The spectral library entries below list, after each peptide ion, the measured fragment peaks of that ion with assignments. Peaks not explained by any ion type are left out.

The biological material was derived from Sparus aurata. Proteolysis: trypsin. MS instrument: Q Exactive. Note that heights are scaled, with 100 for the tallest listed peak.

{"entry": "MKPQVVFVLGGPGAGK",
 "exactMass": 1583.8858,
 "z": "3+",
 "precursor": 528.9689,
 "ions": [[120.0804,100,"imm. F"],[129.1018,45,"y1-H2O"],[130.0858,16,"y1-NH3"],[147.1121,26,"y1"],[186.0863,15,"int(GAG)"],[204.1333,11,"y2"],[219.1481,8,"int(VF-CO)"],[226.1173,22,"int(PQ)"],[247.1427,6,"int(VF)"],[275.1700,7,"y3"],[325.1853,22,"int(PQV)"],[424.2534,14,"int(PQVV)"],[429.2435,23,"y5"],[486.2627,18,"y6"],[543.2861,75,"y7"],[571.3215,8,"int(PQVVF)"],[584.3195,8,"b5"],[656.3690,36,"y8"],[683.3875,9,"b6"],[755.4377,8,"y9"],[830.4541,22,"b7"],[902.5029,6,"y10"],[929.5227,9,"b8"]]}
Probability correct: 99%

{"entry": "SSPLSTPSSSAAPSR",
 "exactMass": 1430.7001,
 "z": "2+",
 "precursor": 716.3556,
 "ions": [[175.1181,9,"y1"],[183.1482,33,"int(PL-CO)"],[185.0910,6,"int(SP)"],[201.1223,7,"int(LS)"],[211.1429,21,"int(PL)"],[254.1118,17,"b3-H2O"],[272.1221,11,"b3"],[280.1637,10,"int(SPL-H2O)"],[298.1746,15,"int(SPL)"],[357.2108,7,"a4"],[359.2023,10,"y3"],[385.2053,11,"b4"],[399.2200,6,"int(PLST)"],[555.2740,6,"b6-H2O"],[629.3226,17,"y13 2+"],[841.4073,5,"y9-H2O"],[859.4214,100,"y9"],[960.4681,27,"y10"],[1047.5004,36,"y11"],[1160.5754,8,"y12"]]}
Probability correct: 99%